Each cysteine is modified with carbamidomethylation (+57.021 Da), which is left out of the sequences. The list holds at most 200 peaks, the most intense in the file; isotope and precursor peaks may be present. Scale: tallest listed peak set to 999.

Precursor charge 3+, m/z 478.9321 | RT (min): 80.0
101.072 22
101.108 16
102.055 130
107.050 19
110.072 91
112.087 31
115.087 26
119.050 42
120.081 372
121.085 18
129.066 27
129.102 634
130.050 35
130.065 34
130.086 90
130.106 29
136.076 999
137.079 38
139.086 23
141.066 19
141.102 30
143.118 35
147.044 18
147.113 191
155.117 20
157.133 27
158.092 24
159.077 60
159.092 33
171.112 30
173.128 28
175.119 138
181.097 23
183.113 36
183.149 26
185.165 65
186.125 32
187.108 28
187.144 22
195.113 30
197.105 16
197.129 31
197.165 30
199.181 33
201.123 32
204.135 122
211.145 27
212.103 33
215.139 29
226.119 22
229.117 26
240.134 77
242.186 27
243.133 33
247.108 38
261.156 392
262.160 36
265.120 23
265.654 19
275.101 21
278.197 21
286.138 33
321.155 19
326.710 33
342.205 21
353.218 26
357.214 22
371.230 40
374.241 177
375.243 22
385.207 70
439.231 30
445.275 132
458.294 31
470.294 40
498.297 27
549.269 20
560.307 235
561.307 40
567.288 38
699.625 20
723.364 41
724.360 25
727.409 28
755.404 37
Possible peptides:
- LKEVLEYN(+0.98)AIGGK | confident, 99%
Monoisotopic mass: 1433.7766 Da
Precursor error: -1.5 ppm
Matched intensity: 63%
Bonds covered: 10 of 12
Protein's organism: Homo sapiens
Measured neutral mass: 1433.774 Da
Order not shown by the fragments: L1-K2, L5-E6
Assignments:
| m/z | ion |
|---|---|
| 147.113 | y1 |
| 204.135 | y2 |
| 261.156 | y3 |
| 374.241 | y4 |
| 445.275 | y5 |
| 560.307 | y6 |
| 723.364 | y7 |
| 242.186 | b2 |
| 371.230 | b3 |
| 470.294 | b4 |
| 129.102 | y1-H2O |
| 130.086 | y1-NH3 |
| 186.125 | y2-H2O |
| 187.108 | y2-NH3 |
| 357.214 | y4-NH3 |
| 353.218 | b3-H2O |
| 143.118 | int. IG-CO |
| 171.112 | int. IG |
| 201.123 | int. EV-CO |
| 215.139 | int. LE-CO |
| 229.117 | int. EV |
| 243.133 | int. LE |
| 342.205 | int. EVL |
| 101.108 | K immonium |
| 102.055 | E immonium |
| 136.076 | Y immonium |
| 137.079 | Y immonium isotope |
| 262.160 | y3 isotope |
| 375.243 | y4 isotope |
| 561.307 | y6 isotope |

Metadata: Taxon: Homo sapiens. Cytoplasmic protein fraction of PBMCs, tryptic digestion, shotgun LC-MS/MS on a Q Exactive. Sample details: material: peripheral blood mononuclear cells; treatment: inflammatory stimulation; extract: cytoplasmic protein fraction; method: Q Exactive, shotgun LC-MS/MS. enzyme=trypsin. Fragmentation by HCD.